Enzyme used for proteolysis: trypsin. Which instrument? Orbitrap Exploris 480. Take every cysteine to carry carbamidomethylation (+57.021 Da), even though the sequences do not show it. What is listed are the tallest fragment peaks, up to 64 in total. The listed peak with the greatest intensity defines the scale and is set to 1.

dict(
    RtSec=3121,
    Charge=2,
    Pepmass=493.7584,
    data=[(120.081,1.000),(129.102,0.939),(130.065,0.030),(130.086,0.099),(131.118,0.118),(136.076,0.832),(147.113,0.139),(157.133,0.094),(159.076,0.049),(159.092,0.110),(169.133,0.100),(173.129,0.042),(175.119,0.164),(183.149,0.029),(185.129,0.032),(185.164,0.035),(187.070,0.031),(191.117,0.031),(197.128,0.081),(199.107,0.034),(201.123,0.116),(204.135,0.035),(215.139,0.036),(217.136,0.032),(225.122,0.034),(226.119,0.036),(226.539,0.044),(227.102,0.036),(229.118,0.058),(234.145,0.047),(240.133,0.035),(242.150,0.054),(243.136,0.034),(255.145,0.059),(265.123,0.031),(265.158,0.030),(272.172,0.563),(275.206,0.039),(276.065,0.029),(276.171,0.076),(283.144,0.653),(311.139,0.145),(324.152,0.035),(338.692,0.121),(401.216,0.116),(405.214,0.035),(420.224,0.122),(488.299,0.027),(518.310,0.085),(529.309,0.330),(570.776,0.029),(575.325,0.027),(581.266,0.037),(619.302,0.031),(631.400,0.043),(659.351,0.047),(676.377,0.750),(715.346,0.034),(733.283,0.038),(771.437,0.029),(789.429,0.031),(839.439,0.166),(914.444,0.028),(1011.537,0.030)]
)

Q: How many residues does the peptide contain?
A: A total of 7 residues.

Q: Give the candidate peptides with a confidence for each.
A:
* FYFKEPR, confident, 99%

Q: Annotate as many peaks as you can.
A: 120.08 imm F, 136.08 imm Y, 175.12 y1+, 199.11 EP-CO internal, 227.10 EP internal, 255.15 y2-NH3+, 265.16 y4++, 272.17 y2+, 276.17 FK internal, 283.14 a2+, 311.14 b2+, 338.69 y5++, 401.22 y3+, 405.21 FKE internal, 420.22 y6++, 529.31 y4+, 659.35 y5-NH3+, 676.38 y5+, 715.35 b5+, 839.44 y6+

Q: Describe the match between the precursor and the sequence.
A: The error is +0.1 ppm relative to the theoretical m/z of 493.7584.